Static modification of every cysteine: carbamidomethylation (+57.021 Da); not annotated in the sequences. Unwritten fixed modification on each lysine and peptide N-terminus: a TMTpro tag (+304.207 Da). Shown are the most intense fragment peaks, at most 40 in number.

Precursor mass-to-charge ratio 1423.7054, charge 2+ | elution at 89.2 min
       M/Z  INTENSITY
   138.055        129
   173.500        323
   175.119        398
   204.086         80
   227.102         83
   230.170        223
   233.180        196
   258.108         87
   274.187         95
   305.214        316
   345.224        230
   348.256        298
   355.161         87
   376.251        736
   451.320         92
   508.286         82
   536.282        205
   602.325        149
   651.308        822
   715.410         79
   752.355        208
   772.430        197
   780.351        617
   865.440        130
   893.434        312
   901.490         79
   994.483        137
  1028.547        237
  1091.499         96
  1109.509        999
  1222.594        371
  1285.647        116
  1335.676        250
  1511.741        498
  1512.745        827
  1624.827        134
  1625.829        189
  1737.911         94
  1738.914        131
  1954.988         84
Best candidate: ACDELTDILPEQEQQGLQEAVR
Match probability: 99%
Calculated mass: 2845.4088 Da | Bonds covered: 17 of 21 | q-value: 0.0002 | Observed mass: 2845.396 Da | Residues the ladder does not order: P10-E11, Q12-E13, Q18-E19
Identified fragments: 175.119 [y1], 227.102 [internal-PE], 258.108 [internal-EQ], 274.187 [y2], 305.214 [cleaved tag], 345.224 [y3], 348.256 [a1], 355.161 [internal-PEQ], 376.251 [b1], 508.286 [a2], 536.282 [b2], 602.325 [y5], 651.308 [b3], 715.410 [y6], 752.355 [a4], 772.430 [y7], 780.351 [b4], 865.440 [a5], 893.434 [b5], 994.483 [b6], 1028.547 [y9], 1091.499 [b7-H2O], 1109.509 [b7], 1222.594 [b8], 1285.647 [y11], 1335.676 [b9], 1511.741 [y13], 1512.745 [y13 iso1], 1624.827 [y14], 1625.829 [y14 iso1], 1737.911 [y15], 1738.914 [y15 iso1]

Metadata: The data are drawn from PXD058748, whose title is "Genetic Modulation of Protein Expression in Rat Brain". In terms of species, the sample is from Rattus norvegicus. Sample details: material: whole brain. The digest was prepared with trypsin. Fragmentation was carried out by HCD, with Orbitrap Fusion as the instrument.